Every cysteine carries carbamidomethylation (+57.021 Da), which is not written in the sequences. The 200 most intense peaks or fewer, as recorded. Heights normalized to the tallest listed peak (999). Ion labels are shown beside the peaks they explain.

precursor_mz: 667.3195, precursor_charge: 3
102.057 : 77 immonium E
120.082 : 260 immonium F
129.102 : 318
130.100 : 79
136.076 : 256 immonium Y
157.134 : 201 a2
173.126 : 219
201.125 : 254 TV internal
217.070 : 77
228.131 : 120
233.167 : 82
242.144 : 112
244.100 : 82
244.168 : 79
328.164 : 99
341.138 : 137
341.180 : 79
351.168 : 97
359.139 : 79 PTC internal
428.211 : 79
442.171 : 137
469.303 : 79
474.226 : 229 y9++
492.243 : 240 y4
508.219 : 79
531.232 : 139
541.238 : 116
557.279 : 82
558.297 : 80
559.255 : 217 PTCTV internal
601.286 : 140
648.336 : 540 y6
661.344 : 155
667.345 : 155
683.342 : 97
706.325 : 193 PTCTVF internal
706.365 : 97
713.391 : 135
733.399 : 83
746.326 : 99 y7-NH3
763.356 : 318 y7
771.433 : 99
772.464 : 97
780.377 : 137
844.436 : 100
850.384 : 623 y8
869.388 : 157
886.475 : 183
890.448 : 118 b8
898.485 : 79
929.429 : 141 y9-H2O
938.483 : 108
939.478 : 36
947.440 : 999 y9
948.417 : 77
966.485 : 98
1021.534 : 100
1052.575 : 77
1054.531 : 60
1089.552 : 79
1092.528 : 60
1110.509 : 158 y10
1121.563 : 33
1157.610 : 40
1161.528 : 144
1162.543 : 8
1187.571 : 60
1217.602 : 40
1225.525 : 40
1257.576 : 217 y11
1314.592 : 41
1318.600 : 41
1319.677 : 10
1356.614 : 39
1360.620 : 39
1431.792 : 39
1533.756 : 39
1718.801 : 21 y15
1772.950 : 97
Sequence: AIPTCTVFYPSDGVSTER, fairly confident
PTMs: only the fixed ones
Calculated mass: 1998.9357 Da
Share of listed intensity explained: 49%
Cleavages seen: 8 of 17
Observed mass: 1998.937 Da
Order not fixed by the main ion series: A1-P3, T4-V7, G13-V14, S15-R18

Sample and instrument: Taxon: Cyprinus carpio. Experimental condition: material: skin mucus; treatment: Ichthyophthirius multifiliis exposure by cohabitation; time: 1 day post-exposure; group: exposed 1 day. The proteins had been digested by trypsin. The measurements were made on TripleTOF 5600.